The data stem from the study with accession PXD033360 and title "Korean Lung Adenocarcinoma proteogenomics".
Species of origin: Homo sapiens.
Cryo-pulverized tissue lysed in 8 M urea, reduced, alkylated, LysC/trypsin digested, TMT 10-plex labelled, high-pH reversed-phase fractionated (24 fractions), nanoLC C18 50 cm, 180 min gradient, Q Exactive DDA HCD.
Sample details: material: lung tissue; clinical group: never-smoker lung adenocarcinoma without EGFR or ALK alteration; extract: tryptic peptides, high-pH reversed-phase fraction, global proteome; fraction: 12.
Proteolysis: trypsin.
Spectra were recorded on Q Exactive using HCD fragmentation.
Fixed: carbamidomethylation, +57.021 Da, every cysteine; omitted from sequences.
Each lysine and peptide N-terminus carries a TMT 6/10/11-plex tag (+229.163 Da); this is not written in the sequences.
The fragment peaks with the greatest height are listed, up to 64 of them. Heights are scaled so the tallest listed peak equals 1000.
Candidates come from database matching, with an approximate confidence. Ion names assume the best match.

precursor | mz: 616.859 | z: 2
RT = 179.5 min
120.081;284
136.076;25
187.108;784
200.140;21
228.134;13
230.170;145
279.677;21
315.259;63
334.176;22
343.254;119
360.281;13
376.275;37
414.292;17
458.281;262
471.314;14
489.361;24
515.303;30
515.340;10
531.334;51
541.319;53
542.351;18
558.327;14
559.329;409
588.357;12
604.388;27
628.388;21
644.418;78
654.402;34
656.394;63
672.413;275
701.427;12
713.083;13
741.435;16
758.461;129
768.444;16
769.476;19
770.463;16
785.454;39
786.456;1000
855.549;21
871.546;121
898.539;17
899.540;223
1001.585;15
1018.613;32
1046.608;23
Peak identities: y2 (187.11), y3 (334.18), b1 (343.25), b2 (458.28), b3 (559.33), b4 (672.41), b5 (786.46), b6 (899.54), b7 (1046.61), b3-H2O (541.32), b4-H2O (654.40), b5-H2O (768.44), a1 (315.26), a3 (531.33), a4 (644.42), a5 (758.46), a6 (871.55), a7 (1018.61), internal IN-CO (200.14), internal IN (228.13), imm(F) (120.08), tag ion (230.17)
First choice: IDTINLFPA, firm
Formula: C55[13C]4H94N11[15N]O16 | Explained intensity: 89% | Source protein: Ceruloplasmin (CP, P00450) | Taxon: Homo sapiens | Precursor neutral mass: 1231.703 Da